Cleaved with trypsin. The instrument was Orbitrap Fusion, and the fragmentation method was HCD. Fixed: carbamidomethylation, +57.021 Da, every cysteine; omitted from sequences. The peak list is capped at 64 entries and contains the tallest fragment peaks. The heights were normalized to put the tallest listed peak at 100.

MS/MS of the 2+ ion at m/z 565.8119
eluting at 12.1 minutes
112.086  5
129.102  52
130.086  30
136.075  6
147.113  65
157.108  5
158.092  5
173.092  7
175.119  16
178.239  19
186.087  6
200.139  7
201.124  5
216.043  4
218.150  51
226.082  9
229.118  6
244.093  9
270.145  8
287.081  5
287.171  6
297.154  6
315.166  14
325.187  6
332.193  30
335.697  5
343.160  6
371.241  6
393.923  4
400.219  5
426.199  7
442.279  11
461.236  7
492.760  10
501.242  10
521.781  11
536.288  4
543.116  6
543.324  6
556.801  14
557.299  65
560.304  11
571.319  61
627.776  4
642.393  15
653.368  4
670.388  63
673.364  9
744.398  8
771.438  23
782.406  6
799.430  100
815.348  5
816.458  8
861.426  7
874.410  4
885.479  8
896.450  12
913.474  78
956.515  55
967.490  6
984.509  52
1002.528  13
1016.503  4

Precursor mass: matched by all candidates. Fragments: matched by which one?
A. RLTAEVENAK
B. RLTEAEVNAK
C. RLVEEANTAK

Candidate A. Matched b and y ions per candidate: 16 for A, 12 for B and 6 for C.

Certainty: 99%
Peak annotations: 799.430 -> b7+; 913.474 -> b8+; 557.299 -> prec-NH3++; 147.113 -> y1+; 670.388 -> b6+; 571.319 -> b5+; 956.515 -> a9+; 984.509 -> b9+; 129.102 -> y1-H2O+; 218.150 -> y2+; 332.193 -> y3+; 130.086 -> y1-NH3+; 771.438 -> a7+; 642.393 -> a6+; 315.166 -> y3-NH3+; 556.801 -> prec-H2O++; 896.450 -> b8-NH3+; 560.304 -> y5+; 442.279 -> b4+; 492.760 -> b9++; 244.093 -> int(EN); 226.082 -> int(EN-H2O); 885.479 -> a8+; 861.426 -> y8+; 200.139 -> y2-H2O+; 461.236 -> y4+; 173.092 -> int(TA); 967.490 -> b9-NH3+; 782.406 -> b7-NH3+; 371.241 -> b3+; 229.118 -> int(EV); 343.160 -> int(VEN); 186.087 -> int(NA); 543.324 -> a5+; 158.092 -> int(NA-CO); 112.086 -> R-NH3 immonium; 201.124 -> y2-NH3+; 400.219 -> b7++; 335.697 -> b6++; 653.368 -> b6-NH3+